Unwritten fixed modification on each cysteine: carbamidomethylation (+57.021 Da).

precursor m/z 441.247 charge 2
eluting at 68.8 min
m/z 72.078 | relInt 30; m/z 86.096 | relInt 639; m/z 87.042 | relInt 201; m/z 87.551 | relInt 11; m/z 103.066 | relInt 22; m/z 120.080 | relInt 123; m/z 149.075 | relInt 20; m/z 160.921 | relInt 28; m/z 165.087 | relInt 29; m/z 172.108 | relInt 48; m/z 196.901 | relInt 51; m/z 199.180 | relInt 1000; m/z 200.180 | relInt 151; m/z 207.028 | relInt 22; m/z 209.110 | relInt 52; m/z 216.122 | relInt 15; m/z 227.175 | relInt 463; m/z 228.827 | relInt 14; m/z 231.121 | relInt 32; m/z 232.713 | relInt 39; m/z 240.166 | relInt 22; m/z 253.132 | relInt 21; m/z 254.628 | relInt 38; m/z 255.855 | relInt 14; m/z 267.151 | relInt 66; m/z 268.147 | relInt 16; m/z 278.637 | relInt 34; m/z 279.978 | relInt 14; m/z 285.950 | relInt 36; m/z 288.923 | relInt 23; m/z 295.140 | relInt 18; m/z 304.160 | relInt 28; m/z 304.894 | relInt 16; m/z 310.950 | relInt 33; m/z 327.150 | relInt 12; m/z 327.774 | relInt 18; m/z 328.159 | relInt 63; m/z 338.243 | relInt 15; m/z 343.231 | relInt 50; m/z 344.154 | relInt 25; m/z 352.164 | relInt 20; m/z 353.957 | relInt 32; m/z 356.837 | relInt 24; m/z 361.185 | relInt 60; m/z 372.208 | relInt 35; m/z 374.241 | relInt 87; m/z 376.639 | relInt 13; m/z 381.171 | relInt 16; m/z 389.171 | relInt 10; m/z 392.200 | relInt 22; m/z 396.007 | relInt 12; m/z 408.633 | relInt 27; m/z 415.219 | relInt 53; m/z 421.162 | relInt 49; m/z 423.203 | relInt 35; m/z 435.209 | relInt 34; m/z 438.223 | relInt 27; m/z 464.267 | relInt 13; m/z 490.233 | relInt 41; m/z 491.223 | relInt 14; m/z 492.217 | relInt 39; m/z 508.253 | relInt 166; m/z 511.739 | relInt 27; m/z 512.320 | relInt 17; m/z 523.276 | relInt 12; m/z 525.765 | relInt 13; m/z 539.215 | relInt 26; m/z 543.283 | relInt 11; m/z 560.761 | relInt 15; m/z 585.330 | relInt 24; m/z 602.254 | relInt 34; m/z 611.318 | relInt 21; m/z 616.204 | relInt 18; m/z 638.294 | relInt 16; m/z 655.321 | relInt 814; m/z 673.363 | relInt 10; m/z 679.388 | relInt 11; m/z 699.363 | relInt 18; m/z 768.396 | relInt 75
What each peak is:
a2: 199.180
y5: 655.321
imm(L/I): 86.096
b2: 227.175
y4: 508.253
a2+i: 200.180
imm(F): 120.080
b3: 374.241
y6: 768.396
y5^2: 328.159
y3: 361.185
y4-18: 490.233
y4^2: 254.628
y2: 304.160
y3-17: 344.154
internal FFG: 352.164
internal FF: 295.140
y5-17: 638.294
y4-17: 491.223
Best hit: LIFFGER
Probability: 0.98
Elemental formula: C43H64N10O10
Theoretical neutral mass: 880.4807 Da
Cleavages seen: 5 of 6
From protein: Enoyl-CoA hydratase (paaG, I3R4L1)
Taxon: Haloferax mediterranei
Neutral mass: 880.479 Da

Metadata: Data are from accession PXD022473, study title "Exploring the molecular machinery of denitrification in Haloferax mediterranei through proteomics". Taxonomy: Haloferax mediterranei ATCC 33500. Conditions of this sample: strain: R-4 (ATCC 33500); material: membrane fraction (detergent micelles); genotype: wild type; treatment: anaerobic with 50 mM nitrate (denitrifying); time: 6 days anaerobic incubation; medium: 20% salt water with 0.5% yeast extract; extract: Triton X-100 solubilised membrane proteins; method: reversed-phase peptide LC, positive ESI QTOF, Auto MS/MS. Enzyme: trypsin. The spectra were recorded with CID fragmentation.